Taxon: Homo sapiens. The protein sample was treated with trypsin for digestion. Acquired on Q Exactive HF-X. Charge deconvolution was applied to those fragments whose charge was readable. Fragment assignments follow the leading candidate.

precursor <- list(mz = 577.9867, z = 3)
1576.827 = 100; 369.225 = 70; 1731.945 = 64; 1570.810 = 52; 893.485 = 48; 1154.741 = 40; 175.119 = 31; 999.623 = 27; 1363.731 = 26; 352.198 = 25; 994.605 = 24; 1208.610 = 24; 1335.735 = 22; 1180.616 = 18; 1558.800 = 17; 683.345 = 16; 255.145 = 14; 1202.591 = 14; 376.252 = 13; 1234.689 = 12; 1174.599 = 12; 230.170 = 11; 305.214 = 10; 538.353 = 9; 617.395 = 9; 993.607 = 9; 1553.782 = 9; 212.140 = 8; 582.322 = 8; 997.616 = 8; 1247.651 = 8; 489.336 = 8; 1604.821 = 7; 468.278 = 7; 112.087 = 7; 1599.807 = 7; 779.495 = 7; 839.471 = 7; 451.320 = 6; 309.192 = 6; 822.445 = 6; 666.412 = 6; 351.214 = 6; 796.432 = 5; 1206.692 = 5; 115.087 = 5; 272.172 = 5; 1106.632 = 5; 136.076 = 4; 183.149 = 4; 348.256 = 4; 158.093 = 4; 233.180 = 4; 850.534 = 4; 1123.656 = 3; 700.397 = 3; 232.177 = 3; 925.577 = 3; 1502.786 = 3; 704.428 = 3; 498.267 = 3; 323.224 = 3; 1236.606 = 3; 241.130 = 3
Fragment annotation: y1 +R = 175.119; y2 +P = 272.172; y3 +P = 369.225; y4 +E = 498.267; y6 +GQ = 683.345; y7 +L = 796.432; y8 +P = 893.485; b1 +(+304.21)-Y = 468.278; b2 +N = 582.322; b4 +TR = 839.471; b7 +PLG = 1106.632; b8 +Q = 1234.689; b9 +E = 1363.731; y1-NH3 = 158.093; y2-NH3 = 255.145; y3-H2O = 351.214; y3-NH3 = 352.198; y11-NH3 = 1247.651; b4-NH3 = 822.445; a8 = 1206.692; a9 = 1335.735; precursor = 1731.945; immonium R-NH3 = 112.087; immonium Y = 136.076; cleaved tag = 305.214
Plausible peptides:
1. (+304.21)-YNTRPLGQEPPR - 0.99
PTMs: a TMTpro tag on the N-terminus | Calculated monoisotopic mass: 1730.9389 Da | Bonds covered: 10 of 11 | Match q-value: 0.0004 | Source protein: Latent-transforming growth factor beta-binding protein 4 (LTBP4, Q8N2S1) | Measured neutral mass: 1730.938 Da